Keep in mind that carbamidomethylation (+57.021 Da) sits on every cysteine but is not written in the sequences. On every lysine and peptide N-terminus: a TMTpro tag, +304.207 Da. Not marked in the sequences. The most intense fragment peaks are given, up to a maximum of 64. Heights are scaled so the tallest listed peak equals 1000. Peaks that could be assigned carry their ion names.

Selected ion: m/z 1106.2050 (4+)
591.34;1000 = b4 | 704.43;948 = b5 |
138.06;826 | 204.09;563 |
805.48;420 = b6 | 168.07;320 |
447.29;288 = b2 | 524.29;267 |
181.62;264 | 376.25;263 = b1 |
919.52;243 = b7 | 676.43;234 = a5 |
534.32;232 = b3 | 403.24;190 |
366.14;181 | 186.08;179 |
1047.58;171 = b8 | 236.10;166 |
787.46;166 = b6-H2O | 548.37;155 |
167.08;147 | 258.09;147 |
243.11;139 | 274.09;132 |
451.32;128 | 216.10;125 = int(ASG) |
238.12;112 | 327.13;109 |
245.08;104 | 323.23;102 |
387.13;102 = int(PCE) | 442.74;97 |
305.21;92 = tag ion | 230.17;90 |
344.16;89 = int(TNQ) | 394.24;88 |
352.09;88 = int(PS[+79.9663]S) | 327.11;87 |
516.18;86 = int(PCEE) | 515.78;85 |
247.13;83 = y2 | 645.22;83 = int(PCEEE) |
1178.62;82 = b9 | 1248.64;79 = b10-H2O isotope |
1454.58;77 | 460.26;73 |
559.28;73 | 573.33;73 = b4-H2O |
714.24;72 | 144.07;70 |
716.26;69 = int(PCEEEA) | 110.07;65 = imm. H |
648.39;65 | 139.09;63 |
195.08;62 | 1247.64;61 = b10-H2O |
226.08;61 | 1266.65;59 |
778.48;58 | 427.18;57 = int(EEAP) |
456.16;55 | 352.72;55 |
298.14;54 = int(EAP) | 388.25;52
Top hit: AASGITNQMSIDELS[+79.9663]PCEEEAPS[+79.9663]SPAEDEHNQN[+0.9840]GNLD
Confidence in the match: 0.60
Alternatives: AASGITNQMSIDELS[+79.9663]PCEEEAPS[+79.9663]SPAEDEHN[+0.9840]QNGNLD 0.10; AASGITNQMSIDELS[+79.9663]PCEEEAPS[+79.9663]SPAEDEHNQNGN[+0.9840]LD 0.10
Neutral mass: 4420.791 Da

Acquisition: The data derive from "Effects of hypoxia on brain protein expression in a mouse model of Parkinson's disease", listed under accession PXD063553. Origin (species): Mus musculus. Sample conditions: strain: C57BL/6J; material: substantia nigra; extract: phosphopeptide enrichment (Fe-NTA); method: TMTpro multiplex, Orbitrap LC-MS/MS; mixed conditions: alpha-synuclein monomer or preformed fibril injection, normoxia (21% oxygen) or hypoxia (11% oxygen). Peptides were produced with trypsin as the protease. Spectra were acquired by HCD fragmentation.